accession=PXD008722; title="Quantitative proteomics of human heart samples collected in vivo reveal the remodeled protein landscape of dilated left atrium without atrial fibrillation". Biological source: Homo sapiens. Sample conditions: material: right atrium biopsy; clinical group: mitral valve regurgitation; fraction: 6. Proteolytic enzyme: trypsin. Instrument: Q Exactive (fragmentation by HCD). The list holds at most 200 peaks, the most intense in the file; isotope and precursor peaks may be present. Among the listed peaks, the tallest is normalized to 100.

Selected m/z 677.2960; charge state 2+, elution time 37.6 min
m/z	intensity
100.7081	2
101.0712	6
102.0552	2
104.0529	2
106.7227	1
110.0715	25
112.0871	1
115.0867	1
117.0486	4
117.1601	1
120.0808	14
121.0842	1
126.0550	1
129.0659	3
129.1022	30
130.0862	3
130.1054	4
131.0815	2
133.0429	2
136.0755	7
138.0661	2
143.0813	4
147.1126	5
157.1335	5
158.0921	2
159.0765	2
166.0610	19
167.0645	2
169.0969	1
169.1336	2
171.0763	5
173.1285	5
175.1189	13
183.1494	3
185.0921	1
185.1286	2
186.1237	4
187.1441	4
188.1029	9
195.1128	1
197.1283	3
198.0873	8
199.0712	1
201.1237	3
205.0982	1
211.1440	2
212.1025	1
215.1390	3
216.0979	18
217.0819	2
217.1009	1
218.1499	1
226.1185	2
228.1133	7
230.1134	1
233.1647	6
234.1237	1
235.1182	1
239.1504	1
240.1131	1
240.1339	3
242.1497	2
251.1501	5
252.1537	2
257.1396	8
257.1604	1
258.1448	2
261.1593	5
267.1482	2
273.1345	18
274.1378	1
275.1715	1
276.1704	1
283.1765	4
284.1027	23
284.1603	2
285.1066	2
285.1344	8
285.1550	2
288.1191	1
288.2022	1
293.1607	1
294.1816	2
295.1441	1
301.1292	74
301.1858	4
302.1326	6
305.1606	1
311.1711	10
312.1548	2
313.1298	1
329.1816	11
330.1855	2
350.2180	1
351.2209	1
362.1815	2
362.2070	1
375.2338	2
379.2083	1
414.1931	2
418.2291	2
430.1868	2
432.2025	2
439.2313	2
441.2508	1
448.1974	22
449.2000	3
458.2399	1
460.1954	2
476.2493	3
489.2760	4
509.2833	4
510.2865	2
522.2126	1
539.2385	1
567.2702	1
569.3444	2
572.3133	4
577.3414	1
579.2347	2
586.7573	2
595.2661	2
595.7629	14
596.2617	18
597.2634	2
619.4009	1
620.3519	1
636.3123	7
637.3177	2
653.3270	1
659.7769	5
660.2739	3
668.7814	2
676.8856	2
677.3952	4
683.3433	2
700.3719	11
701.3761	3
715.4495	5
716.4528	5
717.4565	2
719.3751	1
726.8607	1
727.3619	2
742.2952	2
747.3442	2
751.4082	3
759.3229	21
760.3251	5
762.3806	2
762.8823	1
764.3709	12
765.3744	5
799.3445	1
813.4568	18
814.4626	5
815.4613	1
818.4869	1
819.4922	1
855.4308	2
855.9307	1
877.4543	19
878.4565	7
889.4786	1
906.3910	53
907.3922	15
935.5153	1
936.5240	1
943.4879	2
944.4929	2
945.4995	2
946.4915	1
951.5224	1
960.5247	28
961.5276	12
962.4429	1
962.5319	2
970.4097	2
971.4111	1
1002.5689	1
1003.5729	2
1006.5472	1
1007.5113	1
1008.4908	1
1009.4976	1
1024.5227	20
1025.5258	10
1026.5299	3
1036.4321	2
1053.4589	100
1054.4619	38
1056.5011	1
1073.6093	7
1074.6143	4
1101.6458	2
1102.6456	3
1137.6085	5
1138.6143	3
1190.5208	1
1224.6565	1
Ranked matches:
* YHFFYGC(+57.02)GFR 0.99
Calculated monoisotopic mass: 1352.5761 Da
Precursor error: +1.0 ppm
Explained intensity: 46%
Bond coverage: 8 of 9
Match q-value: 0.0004
Source protein: Carotenoid-cleaving dioxygenase, mitochondrial (BCO2, Q9BYV7)
Species: Homo sapiens
Peaks accounted for: 110.0715 immonium H | 112.0871 immonium R-17 | 120.0808 immonium F | 121.0842 immonium F isotope | 133.0429 immonium C(cam) | 136.0755 immonium Y | 158.0921 y1-17 | 175.1189 y1 | 205.0982 GF internal | 257.1396 HF-28 internal | 258.1448 HF-28 internal isotope | 267.1482 FF-28 internal | 273.1345 a2 | 274.1378 a2 isotope | 285.1344 HF internal | 295.1441 FF internal | 301.1292 b2 | 302.1326 b2 isotope | 305.1606 y2-17 | 362.1815 y3-17 | 379.2083 y3 | 430.1868 b3-18 | 432.2025 HFF internal | 448.1974 b3 | 449.2000 b3 isotope | 522.2126 y4-17 | 539.2385 y4 | 567.2702 a4 | 579.2347 y5-17 | 595.2661 b4 | 595.7629 y9^2+ | 596.2617 y5 | 597.2634 y5 isotope | 668.7814 precursor-17^2+ | 742.2952 y6-17 | 759.3229 y6 | 760.3251 y6 isotope | 906.3910 y7 | 907.3922 y7 isotope | 1036.4321 y8-17 | 1053.4589 y8 | 1054.4619 y8 isotope | 1190.5208 y9